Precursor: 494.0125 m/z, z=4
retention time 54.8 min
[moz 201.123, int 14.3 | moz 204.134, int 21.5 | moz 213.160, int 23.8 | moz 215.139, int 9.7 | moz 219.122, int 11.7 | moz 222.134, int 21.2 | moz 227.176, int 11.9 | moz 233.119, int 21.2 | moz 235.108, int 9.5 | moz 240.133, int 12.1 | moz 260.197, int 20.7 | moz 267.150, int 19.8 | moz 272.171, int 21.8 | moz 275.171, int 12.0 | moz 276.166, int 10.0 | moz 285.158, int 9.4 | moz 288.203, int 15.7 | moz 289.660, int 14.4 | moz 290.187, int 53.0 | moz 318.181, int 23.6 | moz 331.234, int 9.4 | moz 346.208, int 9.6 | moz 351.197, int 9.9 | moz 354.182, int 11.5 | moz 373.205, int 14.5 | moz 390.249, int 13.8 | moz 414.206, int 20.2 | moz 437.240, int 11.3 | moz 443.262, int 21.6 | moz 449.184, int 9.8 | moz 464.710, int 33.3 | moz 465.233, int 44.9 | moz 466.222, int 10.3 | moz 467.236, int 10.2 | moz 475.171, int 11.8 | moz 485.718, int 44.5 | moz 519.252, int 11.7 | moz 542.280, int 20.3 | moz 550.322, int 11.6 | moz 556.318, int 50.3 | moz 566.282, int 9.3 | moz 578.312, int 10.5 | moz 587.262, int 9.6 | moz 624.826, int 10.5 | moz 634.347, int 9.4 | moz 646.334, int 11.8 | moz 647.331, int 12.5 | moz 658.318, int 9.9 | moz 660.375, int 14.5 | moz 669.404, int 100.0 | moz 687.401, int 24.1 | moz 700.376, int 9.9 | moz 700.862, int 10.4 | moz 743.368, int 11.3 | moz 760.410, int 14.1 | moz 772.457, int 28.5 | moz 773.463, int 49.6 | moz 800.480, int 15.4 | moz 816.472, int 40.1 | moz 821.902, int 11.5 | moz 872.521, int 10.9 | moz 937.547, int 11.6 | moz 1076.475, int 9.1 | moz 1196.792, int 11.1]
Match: RHGNLEEAEHLLQDAIK (99%)
Calculated monoisotopic mass: 1972.0126 Da
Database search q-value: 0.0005
Protein: Pre-mRNA-processing factor 39 (PRPF39, Q86UA1)
Position in protein: 467-483
Taxon: Homo sapiens
Neutral mass: 1972.021 Da
Residues the ladder does not order: R1-N4, E7-E9, Q13-D14, I16-K17
Peak annotations: 233.119 b4++ | 260.197 y2 | 289.660 b5++ | 331.234 y3 | 354.182 b6++ | 465.233 b4 | 467.236 b12+++ | 550.322 a5 | 556.318 y5-H2O | 578.312 b5 | 587.262 b10++ | 624.826 y11-H2O++ | 669.404 y6-H2O | 687.401 y6 | 800.480 y7 | 821.902 b14++ | 937.547 y8

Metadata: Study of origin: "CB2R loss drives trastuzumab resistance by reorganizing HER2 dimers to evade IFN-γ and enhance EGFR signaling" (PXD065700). The sample under study is from Homo sapiens. Sample conditions: strain: HEK293T; material: cells; genotype: wild type. The proteins had been digested by trypsin. MS/MS on Q Exactive, fragmentation by HCD.